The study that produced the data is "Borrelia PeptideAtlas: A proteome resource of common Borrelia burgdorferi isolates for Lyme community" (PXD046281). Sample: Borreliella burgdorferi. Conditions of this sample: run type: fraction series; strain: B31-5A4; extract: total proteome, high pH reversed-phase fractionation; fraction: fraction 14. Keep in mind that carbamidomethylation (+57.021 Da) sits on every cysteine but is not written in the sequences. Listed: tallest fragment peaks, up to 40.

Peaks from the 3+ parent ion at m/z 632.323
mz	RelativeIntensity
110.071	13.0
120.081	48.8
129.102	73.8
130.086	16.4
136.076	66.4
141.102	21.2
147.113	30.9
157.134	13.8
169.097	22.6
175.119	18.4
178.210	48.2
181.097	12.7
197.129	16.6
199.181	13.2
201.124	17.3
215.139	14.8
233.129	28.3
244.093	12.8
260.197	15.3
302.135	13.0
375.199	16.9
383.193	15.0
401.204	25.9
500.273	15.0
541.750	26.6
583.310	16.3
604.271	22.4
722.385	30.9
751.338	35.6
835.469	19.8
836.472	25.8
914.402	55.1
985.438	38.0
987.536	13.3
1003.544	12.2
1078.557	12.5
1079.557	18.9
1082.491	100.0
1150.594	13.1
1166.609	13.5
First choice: VTEAVITVPAYFNDAQ(deam)R (prob. 80%) / VTEAVITVPAYFN(deam)DAQR (prob. 15%)
Positional isomers that this scan does not fully resolve.
Measured neutral mass: 1893.947 Da
Assignments, taking the likeliest candidate:
mz,ion
120.081,imm. F
136.076,imm. Y
141.102,internal-PA-CO
169.097,internal-PA
175.119,y1
197.129,internal-VP
201.124,b2
215.139,internal-IT
302.135,internal-TEA
375.199,y3
383.193,b4-H2O
401.204,b4
500.273,b5
541.750,y9++
604.271,y5
751.338,y6
914.402,y7
985.438,y8
1082.491,y9